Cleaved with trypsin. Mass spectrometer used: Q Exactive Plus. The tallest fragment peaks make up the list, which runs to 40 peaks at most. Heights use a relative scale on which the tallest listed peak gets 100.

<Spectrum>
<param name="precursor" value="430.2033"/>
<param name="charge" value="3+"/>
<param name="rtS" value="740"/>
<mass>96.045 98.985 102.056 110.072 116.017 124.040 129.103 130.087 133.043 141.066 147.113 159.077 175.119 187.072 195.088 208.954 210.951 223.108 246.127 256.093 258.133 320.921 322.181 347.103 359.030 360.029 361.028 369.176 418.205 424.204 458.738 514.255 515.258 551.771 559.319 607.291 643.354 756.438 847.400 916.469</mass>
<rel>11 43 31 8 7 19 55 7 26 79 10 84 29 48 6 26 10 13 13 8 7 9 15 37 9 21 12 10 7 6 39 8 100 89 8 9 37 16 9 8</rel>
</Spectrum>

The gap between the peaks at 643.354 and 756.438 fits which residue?
For a gap of 113.084, the match is leucine or isoleucine (L/I), with residue mass 113.084.

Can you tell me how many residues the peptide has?
11 residues in total.

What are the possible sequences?
GEGEC(cam)IKPQDR (confidence 0.99)

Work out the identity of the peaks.
102.056	imm(E)
133.043	imm(C(cam))
159.077	a2
175.119	y1
187.072	b2
258.133	y4++
322.181	y5++
347.103	internal GEC(cam)
418.205	y3
424.204	p-H2O+++
458.738	y7++
514.255	y8-H2O++
515.258	y4
551.771	y9++
607.291	y10-H2O++
643.354	y5
756.438	y6
916.469	y7

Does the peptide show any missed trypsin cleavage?
Missed cleavages: none.

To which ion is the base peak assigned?
m/z 515.258 is labelled y4, which refers to the last 4 residues (PQDR), charge 1+.